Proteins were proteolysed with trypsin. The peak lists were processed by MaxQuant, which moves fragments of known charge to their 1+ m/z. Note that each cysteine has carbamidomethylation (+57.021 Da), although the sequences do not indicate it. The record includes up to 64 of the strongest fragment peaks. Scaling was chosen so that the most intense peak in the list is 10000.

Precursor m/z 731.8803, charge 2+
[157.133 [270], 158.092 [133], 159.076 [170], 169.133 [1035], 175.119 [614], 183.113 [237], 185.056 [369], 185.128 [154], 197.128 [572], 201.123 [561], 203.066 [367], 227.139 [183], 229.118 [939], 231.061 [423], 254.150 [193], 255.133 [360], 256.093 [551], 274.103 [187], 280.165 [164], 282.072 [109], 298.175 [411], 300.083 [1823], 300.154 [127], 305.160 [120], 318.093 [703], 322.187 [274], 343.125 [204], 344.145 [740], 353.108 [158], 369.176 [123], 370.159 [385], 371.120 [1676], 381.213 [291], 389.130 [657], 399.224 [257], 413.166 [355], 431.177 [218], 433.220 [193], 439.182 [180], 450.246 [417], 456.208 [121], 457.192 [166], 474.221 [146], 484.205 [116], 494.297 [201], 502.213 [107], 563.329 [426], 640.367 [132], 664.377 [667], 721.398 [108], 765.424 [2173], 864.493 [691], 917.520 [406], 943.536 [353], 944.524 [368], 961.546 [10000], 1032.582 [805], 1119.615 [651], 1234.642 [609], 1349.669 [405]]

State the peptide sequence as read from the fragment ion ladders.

The precursor ion (m/z 731.8803, charge 2+) has a neutral mass of 1461.746 Da.

From a start of water plus a proton (19.018), the y ions read from the C-terminal end:
y1 175.119: +156.101 = R
y2 322.187: +147.068 = F
y3 450.246: +128.059 = Q
y4 563.329: +113.083 = L/I
y5 664.377: +101.048 = T
y6 765.424: +101.047 = T
y7 864.493: +99.069 = V
y8 961.546: +97.053 = P
y9 1032.582: +71.036 = A
y10 1119.615: +87.033 = S
y11 1234.642: +115.027 = D
y12 1349.669: +115.027 = D
Difference between MH+ and the last y ion: 113.08 = L/I

For the b series, read from the N-terminus and start from a proton (1.007):
b2 229.118: +228.111 = tentatively D + L/I, or E + V, or M + P, order unknown
b3 344.145: +115.027 = D
b4 431.177: +87.032 = S
b5 502.213: +71.036 = A

The peptide in the match is IDDSAPVTTIQFR, at 1461.746 Da by calculation. The masses do not tell L from I, so that choice is not read from the ladders.

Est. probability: 0.99
Peak identities:
175.12  y1
322.19  y2
450.25  y3
563.33  y4
664.38  y5
765.42  y6
864.49  y7
961.55  y8
1032.58  y9
1119.62  y10
1234.64  y11
1349.67  y12
229.12  b2
344.15  b3
431.18  b4
502.21  b5
158.09  y1-NH3
305.16  y2-NH3
433.22  y3-NH3
943.54  y8-H2O
944.52  y8-NH3
413.17  b4-H2O
484.21  b5-H2O
201.12  a2
474.22  a5
159.08  internal SA
169.13  internal PV-CO
185.06  internal DS-H2O
197.13  internal PV
203.07  internal DS
231.06  internal DD
256.09  internal DSA-H2O
274.10  internal DSA
280.17  internal PVT-H2O
298.18  internal PVT
300.08  internal DDS-H2O
318.09  internal DDS
389.13  internal DDSA
399.22  internal PVTT
640.37  internal PVTTIQ